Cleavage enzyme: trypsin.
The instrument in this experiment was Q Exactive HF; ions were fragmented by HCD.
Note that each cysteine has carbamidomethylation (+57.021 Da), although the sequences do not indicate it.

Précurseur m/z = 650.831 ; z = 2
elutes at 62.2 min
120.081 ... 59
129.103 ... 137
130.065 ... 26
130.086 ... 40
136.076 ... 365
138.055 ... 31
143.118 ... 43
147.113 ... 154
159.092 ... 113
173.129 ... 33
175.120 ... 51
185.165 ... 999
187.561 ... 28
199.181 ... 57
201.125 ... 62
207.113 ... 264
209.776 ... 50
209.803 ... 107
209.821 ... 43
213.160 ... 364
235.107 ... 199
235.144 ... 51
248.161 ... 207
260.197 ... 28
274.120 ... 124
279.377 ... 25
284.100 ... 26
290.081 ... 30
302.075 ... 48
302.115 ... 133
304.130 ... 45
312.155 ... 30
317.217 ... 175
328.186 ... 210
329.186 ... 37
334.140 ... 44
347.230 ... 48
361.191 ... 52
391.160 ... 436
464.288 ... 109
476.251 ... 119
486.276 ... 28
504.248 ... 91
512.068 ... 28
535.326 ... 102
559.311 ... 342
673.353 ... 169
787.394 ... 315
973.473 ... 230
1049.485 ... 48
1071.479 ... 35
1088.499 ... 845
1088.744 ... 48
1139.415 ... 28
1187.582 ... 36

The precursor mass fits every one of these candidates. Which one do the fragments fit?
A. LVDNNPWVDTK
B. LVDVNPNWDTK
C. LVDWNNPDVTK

Best fit: C
Ion types: b and y; matched: 7 for A, 7 for B and 11 for C.

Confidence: secure, 99%
Peak identities:
129.103	y1-18
130.086	y1-17
147.113	y1
159.092	imm(W)
173.129	int VT-28
185.165	a2
201.125	int VT
213.160	b2
248.161	y2
274.120	int DW-28
302.115	int DW
312.155	int PDV
328.186	b3
347.230	y3
559.311	y5
673.353	y6
787.394	y7
973.473	y8
1071.479	y9-17
1088.499	y9
1187.582	y10